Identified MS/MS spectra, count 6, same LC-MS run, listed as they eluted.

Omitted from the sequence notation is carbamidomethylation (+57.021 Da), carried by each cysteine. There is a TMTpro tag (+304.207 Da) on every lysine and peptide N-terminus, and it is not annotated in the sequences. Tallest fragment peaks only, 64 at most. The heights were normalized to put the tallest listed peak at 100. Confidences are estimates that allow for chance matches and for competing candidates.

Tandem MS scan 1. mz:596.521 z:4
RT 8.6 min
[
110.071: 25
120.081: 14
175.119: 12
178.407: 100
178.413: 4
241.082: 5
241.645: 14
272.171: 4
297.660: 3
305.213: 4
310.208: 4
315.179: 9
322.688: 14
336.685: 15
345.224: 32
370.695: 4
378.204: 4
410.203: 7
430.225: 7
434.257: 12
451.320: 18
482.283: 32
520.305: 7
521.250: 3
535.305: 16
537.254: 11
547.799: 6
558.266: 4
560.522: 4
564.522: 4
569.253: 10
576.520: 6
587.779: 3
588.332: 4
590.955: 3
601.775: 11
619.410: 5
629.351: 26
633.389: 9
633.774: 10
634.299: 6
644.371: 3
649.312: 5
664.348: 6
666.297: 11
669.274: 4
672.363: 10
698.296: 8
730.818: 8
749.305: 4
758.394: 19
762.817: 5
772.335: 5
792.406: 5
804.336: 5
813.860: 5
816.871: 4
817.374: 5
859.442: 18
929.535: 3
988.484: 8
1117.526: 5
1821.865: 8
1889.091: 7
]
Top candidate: ETHM(ox)M(ox)GNEEETEFHGLR
Match probability: 99%
Other possibilities: none
PTMs: oxidation on M4 and oxidation on M5 | Explained intensity: 50%
Fragment assignments: 110.071 (imm. H), 120.081 (imm. F), 175.119 (y1), 241.645 (y4²⁺), 305.213 (intact tag), 315.179 (y5²⁺), 336.685 (b3²⁺), 345.224 (y3), 370.695 (y6-H2O²⁺), 410.203 (b4²⁺), 430.225 (y7²⁺), 434.257 (b1), 482.283 (y4), 535.305 (b2), 569.253 (b7²⁺), 629.351 (y5), 633.774 (b8²⁺), 644.371 (a3), 672.363 (b3), 698.296 (b9²⁺), 758.394 (y6), 762.817 (b10²⁺), 804.336 (b11-H2O²⁺), 859.442 (y7), 988.484 (y8), 1117.526 (y9)

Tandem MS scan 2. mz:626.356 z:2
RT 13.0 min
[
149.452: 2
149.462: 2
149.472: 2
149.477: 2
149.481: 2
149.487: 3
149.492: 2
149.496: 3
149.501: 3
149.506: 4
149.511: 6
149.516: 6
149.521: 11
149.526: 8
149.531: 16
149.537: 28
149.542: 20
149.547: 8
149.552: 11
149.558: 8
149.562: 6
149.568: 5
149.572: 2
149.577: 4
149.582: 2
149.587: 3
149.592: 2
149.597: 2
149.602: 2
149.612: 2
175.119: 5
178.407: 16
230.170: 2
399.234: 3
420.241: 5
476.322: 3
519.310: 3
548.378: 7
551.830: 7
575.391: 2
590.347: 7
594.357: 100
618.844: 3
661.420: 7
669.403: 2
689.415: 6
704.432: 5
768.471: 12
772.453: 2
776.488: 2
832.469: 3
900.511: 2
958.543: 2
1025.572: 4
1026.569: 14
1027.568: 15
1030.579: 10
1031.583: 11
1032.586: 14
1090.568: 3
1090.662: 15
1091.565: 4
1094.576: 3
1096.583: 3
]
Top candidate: DVAVM(ox)QLR
Match probability: 90%
Other possibilities: none
PTMs: oxidation on M5 | Explained intensity: 33%
Fragment assignments: 175.119 (y1), 399.234 (y3-NH3), 420.241 (b1), 519.310 (b2), 590.347 (b3), 594.357 (precursor-CH4SO²⁺), 661.420 (a4), 669.403 (y6-CH4SO), 689.415 (b4), 768.471 (y7-CH4SO), 772.453 (b5-CH4SO), 832.469 (y7), 900.511 (b6-CH4SO)

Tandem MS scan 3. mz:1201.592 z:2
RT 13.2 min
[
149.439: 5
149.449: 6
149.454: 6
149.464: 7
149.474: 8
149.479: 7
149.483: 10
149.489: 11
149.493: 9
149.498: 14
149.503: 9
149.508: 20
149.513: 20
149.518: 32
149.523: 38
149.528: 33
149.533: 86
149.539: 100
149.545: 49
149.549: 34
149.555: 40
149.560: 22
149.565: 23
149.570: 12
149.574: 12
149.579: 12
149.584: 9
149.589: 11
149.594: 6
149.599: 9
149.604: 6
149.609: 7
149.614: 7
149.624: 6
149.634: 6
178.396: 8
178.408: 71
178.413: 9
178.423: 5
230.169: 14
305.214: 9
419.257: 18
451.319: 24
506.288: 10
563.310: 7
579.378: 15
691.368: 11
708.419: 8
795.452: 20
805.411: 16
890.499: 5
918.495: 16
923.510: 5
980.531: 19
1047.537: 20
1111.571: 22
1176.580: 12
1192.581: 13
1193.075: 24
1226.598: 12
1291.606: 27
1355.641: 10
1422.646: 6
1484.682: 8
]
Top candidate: NSGQNLEEDMGQSEQK
Match probability: 99%
Other possibilities: none
PTMs: only the fixed ones | Explained intensity: 30%
Fragment assignments: 305.214 (intact tag), 419.257 (b1), 451.319 (y1), 506.288 (b2), 563.310 (b3), 579.378 (y2), 691.368 (b4), 708.419 (y3), 795.452 (y4), 805.411 (b5), 890.499 (a6), 918.495 (b6), 923.510 (y5), 980.531 (y6), 1047.537 (b7), 1111.571 (y7), 1176.580 (b8), 1192.581 (precursor-H2O²⁺), 1193.075 (precursor-NH3²⁺), 1226.598 (y8), 1291.606 (b9), 1355.641 (y9), 1422.646 (b10), 1484.682 (y10)

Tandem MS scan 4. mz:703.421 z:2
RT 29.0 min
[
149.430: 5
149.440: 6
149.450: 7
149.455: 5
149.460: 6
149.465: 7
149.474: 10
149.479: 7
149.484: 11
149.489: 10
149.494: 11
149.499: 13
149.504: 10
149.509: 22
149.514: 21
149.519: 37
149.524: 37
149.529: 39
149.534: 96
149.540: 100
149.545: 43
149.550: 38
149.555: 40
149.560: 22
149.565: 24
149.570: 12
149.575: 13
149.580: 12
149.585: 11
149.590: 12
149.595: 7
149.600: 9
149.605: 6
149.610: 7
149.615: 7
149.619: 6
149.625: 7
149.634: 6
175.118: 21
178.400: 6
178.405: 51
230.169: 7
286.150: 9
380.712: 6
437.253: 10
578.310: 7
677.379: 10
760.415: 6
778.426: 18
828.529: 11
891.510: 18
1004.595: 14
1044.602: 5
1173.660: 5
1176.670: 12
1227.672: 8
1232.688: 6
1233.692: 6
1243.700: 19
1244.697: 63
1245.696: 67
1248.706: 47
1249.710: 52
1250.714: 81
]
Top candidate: GSEVTLLVQR
Match probability: 90%
Other possibilities: none
PTMs: only the fixed ones | Explained intensity: 9%
Fragment assignments: 175.118 (y1), 286.150 (y2-NH3), 578.310 (b3), 677.379 (b4), 760.415 (b5-H2O), 778.426 (b5), 828.529 (y7), 891.510 (b6), 1004.595 (b7), 1044.602 (y9)

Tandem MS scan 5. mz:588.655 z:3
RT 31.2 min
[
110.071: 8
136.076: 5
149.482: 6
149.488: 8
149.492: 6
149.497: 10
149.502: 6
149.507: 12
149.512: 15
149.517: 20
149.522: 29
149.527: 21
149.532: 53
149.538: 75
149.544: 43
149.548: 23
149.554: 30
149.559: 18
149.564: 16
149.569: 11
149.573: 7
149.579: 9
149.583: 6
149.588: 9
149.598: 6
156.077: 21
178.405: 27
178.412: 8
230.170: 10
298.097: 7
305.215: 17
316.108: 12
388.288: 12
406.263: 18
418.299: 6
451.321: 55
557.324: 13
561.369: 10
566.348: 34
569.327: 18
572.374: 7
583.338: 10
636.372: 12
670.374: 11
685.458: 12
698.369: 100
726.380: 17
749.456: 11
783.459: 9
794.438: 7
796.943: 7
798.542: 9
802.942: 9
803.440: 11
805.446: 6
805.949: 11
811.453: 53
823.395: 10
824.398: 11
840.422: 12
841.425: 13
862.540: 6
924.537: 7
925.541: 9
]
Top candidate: TYELLNCDK
Match probability: 99%
Other possibilities: none
PTMs: only the fixed ones | Explained intensity: 34%
Fragment assignments: 136.076 (imm. Y), 305.215 (intact tag), 406.263 (b1), 451.321 (y1), 566.348 (y2), 569.327 (b2), 670.374 (a3), 698.369 (b3), 726.380 (y3), 783.459 (a4), 811.453 (b4), 823.395 (y4-NH3), 840.422 (y4), 924.537 (b5)

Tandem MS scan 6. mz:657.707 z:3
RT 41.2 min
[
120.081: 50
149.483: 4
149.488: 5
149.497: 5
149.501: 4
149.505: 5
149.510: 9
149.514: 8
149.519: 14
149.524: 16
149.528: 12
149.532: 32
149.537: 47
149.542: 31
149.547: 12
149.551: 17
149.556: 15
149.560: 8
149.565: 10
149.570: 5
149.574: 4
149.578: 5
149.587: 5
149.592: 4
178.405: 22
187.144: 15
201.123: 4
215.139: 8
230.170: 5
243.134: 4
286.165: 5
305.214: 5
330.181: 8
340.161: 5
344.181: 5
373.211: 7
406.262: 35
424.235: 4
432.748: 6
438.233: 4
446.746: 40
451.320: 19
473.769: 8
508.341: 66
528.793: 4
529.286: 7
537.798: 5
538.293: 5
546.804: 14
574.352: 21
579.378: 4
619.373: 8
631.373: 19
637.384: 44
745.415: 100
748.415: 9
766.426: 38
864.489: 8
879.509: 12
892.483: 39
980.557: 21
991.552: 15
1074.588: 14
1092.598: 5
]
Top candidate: TPAGNFVTLEEGK
Match probability: 99%
Other possibilities: none
PTMs: only the fixed ones | Explained intensity: 57%
Fragment assignments: 120.081 (imm. F), 187.144 (int. TL-CO), 201.123 (int. VT), 215.139 (int. TL), 243.134 (int. LE), 305.214 (intact tag), 340.161 (int. PAGN), 344.181 (int. TLE), 406.262 (b1), 451.320 (y1), 508.341 (y2), 574.352 (b3), 619.373 (y3-H2O), 631.373 (b4), 637.384 (y3), 745.415 (b5), 748.415 (y4-H2O), 766.426 (y4), 864.489 (a6), 879.509 (y5), 892.483 (b6), 980.557 (y6), 991.552 (b7), 1074.588 (b8-H2O), 1092.598 (b8)

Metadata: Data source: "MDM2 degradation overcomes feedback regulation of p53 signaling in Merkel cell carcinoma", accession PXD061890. The sample was taken from Homo sapiens. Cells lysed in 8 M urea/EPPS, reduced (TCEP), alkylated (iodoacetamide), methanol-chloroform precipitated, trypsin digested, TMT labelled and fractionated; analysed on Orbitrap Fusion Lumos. Digestion of the proteins employed trypsin. The mass spectrometer used was Orbitrap Fusion Lumos, with HCD as the fragmentation method.